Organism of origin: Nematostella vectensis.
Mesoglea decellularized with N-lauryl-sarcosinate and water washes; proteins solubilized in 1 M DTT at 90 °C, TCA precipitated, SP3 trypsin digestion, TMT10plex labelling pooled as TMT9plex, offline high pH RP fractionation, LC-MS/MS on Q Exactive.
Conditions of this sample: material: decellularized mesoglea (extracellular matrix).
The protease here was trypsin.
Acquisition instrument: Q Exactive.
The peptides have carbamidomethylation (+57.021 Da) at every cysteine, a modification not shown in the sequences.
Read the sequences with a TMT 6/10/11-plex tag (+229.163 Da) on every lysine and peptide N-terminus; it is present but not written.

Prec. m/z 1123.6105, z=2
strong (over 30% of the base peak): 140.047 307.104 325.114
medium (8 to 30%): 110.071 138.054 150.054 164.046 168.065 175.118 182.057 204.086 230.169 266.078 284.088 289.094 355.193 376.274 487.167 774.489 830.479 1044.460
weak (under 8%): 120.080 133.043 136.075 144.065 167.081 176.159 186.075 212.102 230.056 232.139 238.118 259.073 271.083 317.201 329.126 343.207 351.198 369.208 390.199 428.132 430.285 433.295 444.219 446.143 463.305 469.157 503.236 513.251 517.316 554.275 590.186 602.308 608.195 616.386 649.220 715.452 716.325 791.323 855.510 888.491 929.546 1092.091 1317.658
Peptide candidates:
* SISVVDVPDDTDPTLSK, 0.90
Monoisotopic mass: 2245.2095 Da; Explained intensity: 18%; Bonds covered: 10 of 16; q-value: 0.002; Protein match: Calcium-dependent secretion activator (NEMVEDRAFT_v1g162421, A7RT87); Location: 237-253; Specificity: one end was not made by the enzyme; Order not fixed by the main ion series: P8-D12, P13-L15
Fragment assignments: 230.169 is cleaved tag; 317.201 is b1; 376.274 is y1; 430.285 is b2; 463.305 is y2; 517.316 is b3; 616.386 is b4; 715.452 is b5; 774.489 is y5; 830.479 is b6; 929.546 is b7; 1317.658 is y10